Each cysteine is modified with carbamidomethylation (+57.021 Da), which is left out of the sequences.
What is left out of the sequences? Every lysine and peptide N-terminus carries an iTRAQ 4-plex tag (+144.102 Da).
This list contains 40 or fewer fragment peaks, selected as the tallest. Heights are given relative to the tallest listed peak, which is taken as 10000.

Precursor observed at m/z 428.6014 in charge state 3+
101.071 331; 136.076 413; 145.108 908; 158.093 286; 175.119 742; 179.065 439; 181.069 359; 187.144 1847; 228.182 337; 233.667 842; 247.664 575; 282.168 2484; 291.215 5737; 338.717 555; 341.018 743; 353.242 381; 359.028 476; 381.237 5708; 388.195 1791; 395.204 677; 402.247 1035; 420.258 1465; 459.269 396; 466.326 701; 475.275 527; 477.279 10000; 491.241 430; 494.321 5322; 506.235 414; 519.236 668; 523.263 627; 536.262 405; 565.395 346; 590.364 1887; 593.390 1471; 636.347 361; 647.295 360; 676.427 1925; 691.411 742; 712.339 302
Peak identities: 145.108 is whole tag | 247.664 is b3(2+) | 282.168 is b1 | 291.215 is y1 | 338.717 is b5-H2O(2+) | 353.242 is a2 | 381.237 is b2 | 402.247 is y2-H2O | 420.258 is y2 | 459.269 is y3-H2O | 466.326 is a3 | 477.279 is y3 | 494.321 is b3 | 565.395 is a4 | 590.364 is y4 | 593.390 is b4 | 676.427 is b5-H2O | 691.411 is y5
Suggested sequence: HVLVTLGEK (firm)
Calculated monoisotopic mass: 1282.7853 Da | Error: -2.2 ppm | Share of listed intensity explained: 76% | Bond coverage: 8 of 8 | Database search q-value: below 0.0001 | Source protein: Myosin light polypeptide 6 (Myl6, Q60605) | Protein positions: 111-119 | Neutral mass: 1282.782 Da

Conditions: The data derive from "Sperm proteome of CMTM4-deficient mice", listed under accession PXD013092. The biological material was derived from Mus musculus. Conditions of this sample: material: sperm; itraq mix: Cmtm4 knockout and wild type. The peptides result from digestion with trypsin. These spectra were measured on Q Exactive.